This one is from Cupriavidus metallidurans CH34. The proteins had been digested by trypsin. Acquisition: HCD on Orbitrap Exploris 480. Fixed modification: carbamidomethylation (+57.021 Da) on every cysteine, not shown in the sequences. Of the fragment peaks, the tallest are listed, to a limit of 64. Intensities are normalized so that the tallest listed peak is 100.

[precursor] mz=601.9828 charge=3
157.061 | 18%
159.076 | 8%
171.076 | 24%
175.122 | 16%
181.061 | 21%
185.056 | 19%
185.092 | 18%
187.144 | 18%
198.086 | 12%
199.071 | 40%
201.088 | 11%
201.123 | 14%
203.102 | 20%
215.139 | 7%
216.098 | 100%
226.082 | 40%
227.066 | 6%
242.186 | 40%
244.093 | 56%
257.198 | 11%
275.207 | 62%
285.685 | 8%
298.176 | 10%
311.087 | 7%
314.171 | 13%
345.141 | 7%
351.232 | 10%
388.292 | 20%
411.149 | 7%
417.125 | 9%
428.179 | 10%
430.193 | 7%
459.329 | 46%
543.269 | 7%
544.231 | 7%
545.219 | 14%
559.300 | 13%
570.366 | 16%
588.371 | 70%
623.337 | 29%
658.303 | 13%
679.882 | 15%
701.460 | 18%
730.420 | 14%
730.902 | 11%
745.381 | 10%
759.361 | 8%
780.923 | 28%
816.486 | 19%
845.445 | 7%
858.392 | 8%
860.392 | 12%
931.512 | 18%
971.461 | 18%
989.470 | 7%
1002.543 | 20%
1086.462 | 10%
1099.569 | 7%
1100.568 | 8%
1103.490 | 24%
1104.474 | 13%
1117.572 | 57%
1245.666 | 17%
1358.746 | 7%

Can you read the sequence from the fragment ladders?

The precursor appears at m/z 601.9828 with charge 3+; its neutral mass is 1802.927 Da.

Start at 19.018 (water plus a proton) and follow the y series from the C-terminus:
y2 275.207: +256.189 = maybe K + K
y3 388.292: +113.085 = L/I
y4 459.329: +71.037 = A
y5 588.371: +129.042 = E
y6 701.460: +113.089 = L/I
y7 816.486: +115.026 = D
y8 931.512: +115.026 = maybe D
y9 1002.543: +71.031 = A
y10 1117.572: +115.029 = D
y11 1245.666: +128.094 = K
y12 1358.746: +113.080 = L/I
Spacing between the final y ion and MH+: 445.19 = a gap that this step does not resolve

b series, N-terminal residue first, counted from a proton (1.007):
b2 244.093: +243.086 = perhaps D + Q, or E + N, or G + W (order unknown)
b3 345.141: +101.048 = T
b ion 1103.490: +758.349 = a gap that this step does not resolve

Given the precursor mass, the b ion at 345.141 and the y ion at 1358.746 break bonds that are 101.05 apart: T

Putting the steps together: [243.086 Da]TTLKDA[115.026 Da]DLEAL[256.189 Da]. This is not a full sequence. I and L are not distinguished.

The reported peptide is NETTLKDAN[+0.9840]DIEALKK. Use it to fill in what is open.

NE weighs 243.086, for the gap of 243.086.
N[+0.9840] weighs 115.027, for the gap of 115.026.
KK weighs 256.190, for the gap of 256.189.
The whole peptide comes to 1802.926 Da, against 1802.927 measured.

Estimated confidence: 0.99
Fragment assignments: 216.098: a2, 588.371: y5, 275.207: y2, 1117.572: y10, 244.093: b2, 459.329: y4, 242.186: int(LK), 226.082: b2-H2O, 623.337: y11^2+, 780.923: y14^2+, 1103.490: b10, 388.292: y3, 1002.543: y9, 203.102: int(TT), 816.486: y7, 701.460: y6, 185.092: int(TT-H2O), 187.144: int(TL-CO), 931.512: y8, 1245.666: y11, 570.366: y5-H2O, 679.882: y12^2+, 314.171: int(IEA), 559.300: y10^2+, 257.198: y2-H2O, 201.088: int(EA), 1086.462: b10-NH3, 428.179: b4-H2O, 351.232: y6^2+, 417.125: int(DAN[+0.9840]D), 285.685: y5-H2O^2+, 1100.568: y10-H2O 13C, 215.139: int(TL), 345.141: b3, 1099.569: y10-H2O, 430.193: int(KDAN[+0.9840]), 1358.746: y12, 845.445: y15^2+, 227.066: b2-NH3